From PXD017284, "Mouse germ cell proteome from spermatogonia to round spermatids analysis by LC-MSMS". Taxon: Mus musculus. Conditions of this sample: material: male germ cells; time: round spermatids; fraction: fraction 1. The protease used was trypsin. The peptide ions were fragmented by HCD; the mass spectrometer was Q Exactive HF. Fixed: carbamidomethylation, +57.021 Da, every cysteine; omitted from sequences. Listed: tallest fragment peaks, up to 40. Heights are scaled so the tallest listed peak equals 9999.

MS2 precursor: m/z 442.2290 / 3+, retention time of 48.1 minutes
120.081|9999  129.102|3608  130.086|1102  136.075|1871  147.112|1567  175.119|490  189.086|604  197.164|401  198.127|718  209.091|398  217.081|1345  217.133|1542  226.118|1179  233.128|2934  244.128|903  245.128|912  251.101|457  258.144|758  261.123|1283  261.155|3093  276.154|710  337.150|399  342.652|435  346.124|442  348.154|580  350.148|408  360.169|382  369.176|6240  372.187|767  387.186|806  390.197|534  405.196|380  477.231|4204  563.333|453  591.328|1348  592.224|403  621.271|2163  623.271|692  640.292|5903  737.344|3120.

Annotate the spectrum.
129.102 (y1-H2O) | 130.086 (y1-NH3) | 136.075 (Imm-Y) | 147.112 (y1) | 258.144 (y2-H2O) | 276.154 (y2) | 387.186 (y3-H2O) | 405.196 (y3) | 563.333 (a4) | 591.328 (b4) | 621.271 (y5)

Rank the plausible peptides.
KYWLISEEEK
Assignment confidence: 99%

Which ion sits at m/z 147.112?
m/z 147.112 is assigned as y1, that is, the last residue (K), charge 1+.

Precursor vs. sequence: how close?
Calculation gives m/z 442.2310, hence an error of -4.4 ppm.

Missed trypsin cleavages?
The number of missed sites is 1: after K1.

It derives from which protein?
F-box only protein 3 (Fbxo3, Q9DC63), residues 59 to 68.